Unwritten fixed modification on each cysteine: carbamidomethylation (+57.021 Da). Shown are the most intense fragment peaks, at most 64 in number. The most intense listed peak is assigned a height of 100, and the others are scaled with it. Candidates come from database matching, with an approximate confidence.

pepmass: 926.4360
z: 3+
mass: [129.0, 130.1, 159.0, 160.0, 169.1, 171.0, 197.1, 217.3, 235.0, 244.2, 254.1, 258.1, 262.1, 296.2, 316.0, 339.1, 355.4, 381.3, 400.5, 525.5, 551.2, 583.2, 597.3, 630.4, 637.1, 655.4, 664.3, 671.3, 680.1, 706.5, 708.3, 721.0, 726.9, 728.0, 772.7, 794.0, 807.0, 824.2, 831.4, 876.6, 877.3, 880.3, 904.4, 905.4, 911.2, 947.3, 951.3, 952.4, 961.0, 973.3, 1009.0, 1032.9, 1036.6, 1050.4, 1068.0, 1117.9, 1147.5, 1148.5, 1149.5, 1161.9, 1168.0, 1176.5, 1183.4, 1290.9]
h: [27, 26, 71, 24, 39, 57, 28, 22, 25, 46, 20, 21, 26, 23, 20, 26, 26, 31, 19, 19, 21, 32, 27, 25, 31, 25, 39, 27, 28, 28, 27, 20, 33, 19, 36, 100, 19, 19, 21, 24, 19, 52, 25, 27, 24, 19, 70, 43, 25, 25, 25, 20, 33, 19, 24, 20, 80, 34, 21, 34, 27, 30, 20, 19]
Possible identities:
* LGSTFSLDTSTTMNSSPVAGPESEHPK	0.90
PTMs: none
Elemental formula: C117H185N31O45S
Backbone bonds with an ion: 11 of 26
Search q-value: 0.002
Organism: Rattus norvegicus
Precursor neutral mass: 2776.286 Da
Order not fixed by the main ion series: L1-G2, T4-L7, D8-S15, G20-E22, S23-E24, P26-K27
Labelled peaks:
y11	1147.5
y9	951.3
b2	171.0
y8	880.3
y2	244.2
y9 13C	952.4
b15^2+	772.7
y11 13C	1148.5
y20^2+	1036.6
y3	381.3
b7	706.5
y5	597.3
y6-H2O	708.3
b9-H2O	904.4
b3	258.1
y10	1050.4
b16-H2O^2+ or y23^3+	807.0

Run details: Organism: Rattus norvegicus. Recorded for this sample: material: cortical neuron lysate; time: 7 days in vitro; extract: GST-14-3-3 epsilon pull-down. The sample was digested using trypsin. Acquired on Orbitrap Fusion. Low-resolution MS/MS; allow 0.5 m/z on fragment masses.